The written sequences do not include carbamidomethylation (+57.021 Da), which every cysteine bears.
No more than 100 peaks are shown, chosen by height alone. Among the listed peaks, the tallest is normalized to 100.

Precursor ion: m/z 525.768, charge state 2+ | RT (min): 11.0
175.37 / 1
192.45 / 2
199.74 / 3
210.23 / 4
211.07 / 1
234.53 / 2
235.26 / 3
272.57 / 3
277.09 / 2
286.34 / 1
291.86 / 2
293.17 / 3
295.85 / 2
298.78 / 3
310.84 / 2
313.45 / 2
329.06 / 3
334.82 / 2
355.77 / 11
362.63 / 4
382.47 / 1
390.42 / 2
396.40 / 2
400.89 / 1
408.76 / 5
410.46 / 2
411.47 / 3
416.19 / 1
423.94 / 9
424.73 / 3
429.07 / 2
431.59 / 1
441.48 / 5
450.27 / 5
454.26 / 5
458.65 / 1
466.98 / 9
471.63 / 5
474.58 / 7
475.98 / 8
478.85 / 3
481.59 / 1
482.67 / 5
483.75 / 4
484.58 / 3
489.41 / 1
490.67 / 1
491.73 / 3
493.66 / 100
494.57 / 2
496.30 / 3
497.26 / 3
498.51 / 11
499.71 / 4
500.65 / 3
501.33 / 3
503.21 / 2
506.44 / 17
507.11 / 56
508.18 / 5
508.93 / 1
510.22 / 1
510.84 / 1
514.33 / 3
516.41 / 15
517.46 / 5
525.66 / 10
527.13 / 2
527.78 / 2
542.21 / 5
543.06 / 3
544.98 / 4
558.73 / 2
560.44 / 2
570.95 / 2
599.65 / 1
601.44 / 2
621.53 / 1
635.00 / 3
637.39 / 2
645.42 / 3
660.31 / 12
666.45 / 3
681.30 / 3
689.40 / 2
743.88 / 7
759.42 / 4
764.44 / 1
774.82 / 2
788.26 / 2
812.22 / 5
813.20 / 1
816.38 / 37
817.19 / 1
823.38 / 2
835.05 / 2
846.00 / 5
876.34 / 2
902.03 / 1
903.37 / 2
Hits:
1. SM(ox)GVDEKLR: 0.99
Modified residues: oxidation on M2 | Monoisotopic mass: 1049.5175 Da | Protein match: GTPase Obg (obg, A0A2T5IKC8) | Residues: 406-414 | Protein's organism: Trichococcus patagoniensis | Observed mass: 1049.521 Da
Fragment annotation: y5 = 660.31, y6 = 759.42, y7 = 816.38, b5 = 506.44, precursor-H2O²⁺ = 516.41, y7 M+1 = 817.19

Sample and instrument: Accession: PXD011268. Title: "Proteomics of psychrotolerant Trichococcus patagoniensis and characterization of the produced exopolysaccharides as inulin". Organism of origin: Trichococcus patagoniensis. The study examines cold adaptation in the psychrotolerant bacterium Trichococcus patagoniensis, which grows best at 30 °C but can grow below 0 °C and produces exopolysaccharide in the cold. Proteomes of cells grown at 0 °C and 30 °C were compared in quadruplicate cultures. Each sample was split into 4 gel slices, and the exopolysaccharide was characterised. Experimental condition: strain: DSM 18806T; material: cells; treatment: growth at 0 °C; extract: French press lysate, in-gel tryptic digest; fraction: gel slice c. Digested with trypsin. MS/MS on LTQ Orbitrap, fragmentation by CID. The fragment scans are low resolution (about ±0.5 m/z).